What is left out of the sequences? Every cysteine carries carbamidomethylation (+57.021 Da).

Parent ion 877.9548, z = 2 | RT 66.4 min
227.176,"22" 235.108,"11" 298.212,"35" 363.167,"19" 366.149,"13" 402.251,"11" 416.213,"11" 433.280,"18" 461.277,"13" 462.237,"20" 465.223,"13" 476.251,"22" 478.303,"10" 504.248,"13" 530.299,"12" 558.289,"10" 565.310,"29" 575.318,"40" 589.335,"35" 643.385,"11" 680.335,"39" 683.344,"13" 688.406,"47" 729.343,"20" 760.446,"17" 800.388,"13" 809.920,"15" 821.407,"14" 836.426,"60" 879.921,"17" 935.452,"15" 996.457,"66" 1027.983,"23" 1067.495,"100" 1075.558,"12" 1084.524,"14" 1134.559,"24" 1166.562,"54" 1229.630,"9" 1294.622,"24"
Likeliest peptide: LIAYQVACGVDYLNR
Reliability: almost certain
Also possible: none found
Chemical formula: C78H123N21O23S
Error: +7.4 ppm
Share of listed intensity explained: 70%
Backbone bonds with an ion: 11 of 14
Neutral mass: 1753.895 Da
Order not shown by the fragments: G9-V10, L13-R15
Assignments: 227.176 is b2, 235.108 is internal-AY, 298.212 is b3, 363.167 is internal-AYQ, 402.251 is y3, 433.280 is a4, 461.277 is b4, 462.237 is internal-AYQV, 476.251 is internal-IAYQ, 565.310 is y4, 589.335 is b5, 680.335 is y5, 688.406 is b6, 729.343 is y12 2+, 821.407 is y14 2+, 836.426 is y7, 996.457 is y8, 1067.495 is y9, 1075.558 is b10, 1166.562 is y10, 1294.622 is y11

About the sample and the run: Sample species: Adineta vaga. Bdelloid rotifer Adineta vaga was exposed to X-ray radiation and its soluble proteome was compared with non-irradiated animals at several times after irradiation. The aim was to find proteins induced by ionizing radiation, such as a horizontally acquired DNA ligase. The sample: material: whole animal soluble protein extract. enzyme=trypsin. Instrument used: timsTOF Pro.